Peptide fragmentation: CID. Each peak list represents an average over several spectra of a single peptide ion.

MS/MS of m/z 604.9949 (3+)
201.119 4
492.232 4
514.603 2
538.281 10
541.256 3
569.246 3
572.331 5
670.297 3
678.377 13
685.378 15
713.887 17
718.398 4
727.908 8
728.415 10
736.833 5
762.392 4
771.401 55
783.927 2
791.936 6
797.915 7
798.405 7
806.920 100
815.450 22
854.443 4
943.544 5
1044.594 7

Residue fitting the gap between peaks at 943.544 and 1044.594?
Difference 101.050, in line with threonine (T) (residue mass 101.048).

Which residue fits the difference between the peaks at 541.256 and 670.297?
Gap of 129.041 observed, consistent with residue mass 129.043 for glutamate (E).

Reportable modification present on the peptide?
Yes. Mods: deamidation on N4.

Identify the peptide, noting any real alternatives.
- SLAN(deam)GPEVTKPLLETSR (0.99)

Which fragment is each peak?
201.119  b2
492.232  y4
514.603  y14+++
538.281  y15+++
541.256  b6
572.331  y10++
670.297  b7
685.378  y12++
713.887  y13++
718.398  y6
762.392  y14-H2O++
771.401  y14++
797.915  y15-H2O++
798.405  y15-H2O++ 13C
806.920  y15++
815.450  y7
943.544  y8
1044.594  y9